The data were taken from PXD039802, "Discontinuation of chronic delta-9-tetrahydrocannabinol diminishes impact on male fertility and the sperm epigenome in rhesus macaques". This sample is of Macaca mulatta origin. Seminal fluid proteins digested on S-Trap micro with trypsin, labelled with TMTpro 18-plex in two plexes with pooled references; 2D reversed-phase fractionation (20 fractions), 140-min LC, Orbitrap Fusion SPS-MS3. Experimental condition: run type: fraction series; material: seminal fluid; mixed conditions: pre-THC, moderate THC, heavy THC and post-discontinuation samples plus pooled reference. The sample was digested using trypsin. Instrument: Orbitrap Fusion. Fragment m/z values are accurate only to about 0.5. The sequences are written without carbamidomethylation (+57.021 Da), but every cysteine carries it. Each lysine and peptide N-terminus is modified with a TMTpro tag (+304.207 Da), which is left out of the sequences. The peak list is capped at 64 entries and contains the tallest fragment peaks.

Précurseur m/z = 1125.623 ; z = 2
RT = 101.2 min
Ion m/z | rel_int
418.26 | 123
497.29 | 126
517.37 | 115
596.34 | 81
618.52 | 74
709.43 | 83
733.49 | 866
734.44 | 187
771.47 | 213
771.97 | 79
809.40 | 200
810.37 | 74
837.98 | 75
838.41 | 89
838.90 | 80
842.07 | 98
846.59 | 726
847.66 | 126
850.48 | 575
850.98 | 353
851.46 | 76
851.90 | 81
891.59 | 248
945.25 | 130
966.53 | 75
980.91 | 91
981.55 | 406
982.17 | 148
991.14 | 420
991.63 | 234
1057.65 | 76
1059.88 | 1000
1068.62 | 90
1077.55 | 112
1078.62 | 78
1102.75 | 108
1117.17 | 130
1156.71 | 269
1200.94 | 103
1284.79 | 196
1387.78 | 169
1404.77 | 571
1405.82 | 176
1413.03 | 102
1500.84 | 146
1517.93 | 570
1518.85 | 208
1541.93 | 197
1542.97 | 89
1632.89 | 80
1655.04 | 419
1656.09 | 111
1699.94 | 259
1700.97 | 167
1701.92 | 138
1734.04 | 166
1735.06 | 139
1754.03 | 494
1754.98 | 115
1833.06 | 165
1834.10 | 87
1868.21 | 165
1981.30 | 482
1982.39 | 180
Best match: LVTDLPNVQQEIVNIHN (99%)
PTMs: only the fixed ones | Chemical formula: C93[13C]7H165N25[15N]2O31 | Bonds covered: 15 of 16 | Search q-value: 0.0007 | From protein: Cysteine-rich secretory protein 1 (CRISP1, Q9XSD3) | Location: 33-49 | Species: Macaca mulatta | Observed mass: 2249.231 Da | Cleavage: one end was not made by the enzyme | Order taken from the database: P6-N7
Annotated peaks: 418.26 = b1, 497.29 = y4, 517.37 = b2, 596.34 = y5, 618.52 = b3, 709.43 = y6, 733.49 = b4, 734.44 = b4 13C, 838.41 = y7, 846.59 = b5, 847.66 = b5 13C, 966.53 = y8, 1057.65 = b7, 1059.88 = b16 2+, 1077.55 = y9-NH3, 1078.62 = y9-NH3 13C, 1156.71 = b8, 1284.79 = b9, 1387.78 = y12-NH3, 1404.77 = y12, 1405.82 = y12 13C, 1500.84 = y13-NH3, 1517.93 = y13, 1518.85 = y13 13C, 1541.93 = b11, 1542.97 = b11 13C, 1632.89 = y14, 1655.04 = b12, 1656.09 = b12 13C, 1734.04 = y15, 1735.06 = y15 13C, 1754.03 = b13, 1754.98 = b13 13C, 1833.06 = y16, 1834.10 = y16 13C, 1868.21 = b14, 1981.30 = b15, 1982.39 = b15 13C